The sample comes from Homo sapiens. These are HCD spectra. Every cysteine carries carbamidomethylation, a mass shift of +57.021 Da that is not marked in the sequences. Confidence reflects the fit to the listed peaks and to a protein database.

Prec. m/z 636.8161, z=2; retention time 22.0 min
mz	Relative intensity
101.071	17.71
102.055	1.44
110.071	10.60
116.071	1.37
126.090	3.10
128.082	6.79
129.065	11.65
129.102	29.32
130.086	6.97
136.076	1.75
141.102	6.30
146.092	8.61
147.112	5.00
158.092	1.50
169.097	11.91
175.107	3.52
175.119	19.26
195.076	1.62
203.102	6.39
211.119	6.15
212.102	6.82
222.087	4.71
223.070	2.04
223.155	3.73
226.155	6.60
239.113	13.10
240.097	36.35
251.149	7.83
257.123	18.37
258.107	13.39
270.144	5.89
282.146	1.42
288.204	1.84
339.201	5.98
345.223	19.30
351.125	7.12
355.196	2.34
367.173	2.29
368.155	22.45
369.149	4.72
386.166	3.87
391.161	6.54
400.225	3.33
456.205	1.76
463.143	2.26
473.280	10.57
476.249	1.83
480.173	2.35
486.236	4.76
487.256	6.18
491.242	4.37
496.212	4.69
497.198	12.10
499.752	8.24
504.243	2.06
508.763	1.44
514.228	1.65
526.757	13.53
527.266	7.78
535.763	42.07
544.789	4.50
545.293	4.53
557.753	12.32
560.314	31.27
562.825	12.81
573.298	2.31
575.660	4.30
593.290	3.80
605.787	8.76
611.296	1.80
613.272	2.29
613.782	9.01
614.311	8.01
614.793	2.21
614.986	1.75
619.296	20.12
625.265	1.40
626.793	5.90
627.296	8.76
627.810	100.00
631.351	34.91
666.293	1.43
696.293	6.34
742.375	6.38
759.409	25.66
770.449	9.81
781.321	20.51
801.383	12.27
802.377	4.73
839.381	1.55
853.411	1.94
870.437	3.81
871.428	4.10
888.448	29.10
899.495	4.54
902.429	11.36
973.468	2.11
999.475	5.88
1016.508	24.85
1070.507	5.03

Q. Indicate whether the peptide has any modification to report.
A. Negative.

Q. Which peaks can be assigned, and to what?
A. 175.119: y1 +R, 288.204: y2 +L, 345.223: y3 +G, 473.280: y4 +Q, 560.314: y5 +S, 631.351: y6 +A, 759.409: y7 +Q, 888.448: y8 +E, 1016.508: y9 +Q, 508.763: y9^2, 257.123: b2 +QQ, 514.228: b4 +QE, 158.092: y1-17, 742.375: y7-17, 870.437: y8-18, 871.428: y8-17, 999.475: y9-17, 499.752: y9-18^2, 239.113: b2-18, 240.097: b2-17, 367.173: b3-18, 368.155: b3-17, 496.212: b4-18, 497.198: b4-17, 625.265: b5-17, 696.293: b6-17, 101.071: a1, 627.810: precursor-18^2, 258.107: int(QE), 386.166: int(QQE), 102.055: imm(E)

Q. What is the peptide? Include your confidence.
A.
1. QQQEQASQGLR, 99%

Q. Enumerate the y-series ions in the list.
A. y1, y2, y3, y4, y5, y6, y7, y8 and y9.

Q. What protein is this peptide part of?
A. Nuclear mitotic apparatus protein 1 (NUMA1, Q14980), residues 540 to 550.

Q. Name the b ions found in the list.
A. b2 and b4.

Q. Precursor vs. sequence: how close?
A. Theory gives m/z 636.8182; the error is then -3.3 ppm.